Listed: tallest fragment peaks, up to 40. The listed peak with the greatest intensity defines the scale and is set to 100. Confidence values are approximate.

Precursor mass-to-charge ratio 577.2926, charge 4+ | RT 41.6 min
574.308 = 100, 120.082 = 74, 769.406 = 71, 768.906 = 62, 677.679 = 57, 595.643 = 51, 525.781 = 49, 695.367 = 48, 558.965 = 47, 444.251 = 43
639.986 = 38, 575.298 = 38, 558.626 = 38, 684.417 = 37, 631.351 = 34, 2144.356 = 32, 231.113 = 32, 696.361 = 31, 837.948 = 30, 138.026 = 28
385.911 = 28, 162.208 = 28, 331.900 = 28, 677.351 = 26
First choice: EFLDQHFELPYWGELARR
Assignment confidence: 90%
Close rivals: none in contention
Mods: none | Molecular formula: C108H152N28O29 | Calculated mass: 2305.1280 Da | Precursor mass error: +5.8 ppm | Share of listed intensity explained: 53% | Bond coverage: 7 of 17
Fragment annotation:
574.308 = 100 = y9++, 120.082 = 74 = imm(F), 769.406 = 71 = y12++ 13C, 768.906 = 62 = y12++, 677.679 = 57 = ?, 595.643 = 51 = ?, 525.781 = 49 = y8++, 695.367 = 48 = y11++, 558.965 = 47 = y13+++ 13C, 444.251 = 43 = y7++
639.986 = 38 = ?, 575.298 = 38 = ?, 558.626 = 38 = y13+++, 684.417 = 37 = ?, 631.351 = 34 = ?, 2144.356 = 32 = ?, 231.113 = 32 = ?, 696.361 = 31 = ?, 837.948 = 30 = ?, 138.026 = 28 = ?
385.911 = 28 = ?, 162.208 = 28 = ?, 331.900 = 28 = ?, 677.351 = 26 = y16+++

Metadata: The analysed material came from Desulfofundulus sp. TPOSR. The sample: strain: TPOSR (DSM 110707); genome: GCF_011393055.1; material: cells; treatment: lactate (20 mM) as electron donor; time: mid-exponential phase. Proteolysis: trypsin. Acquired on Orbitrap Exploris 480 with HCD.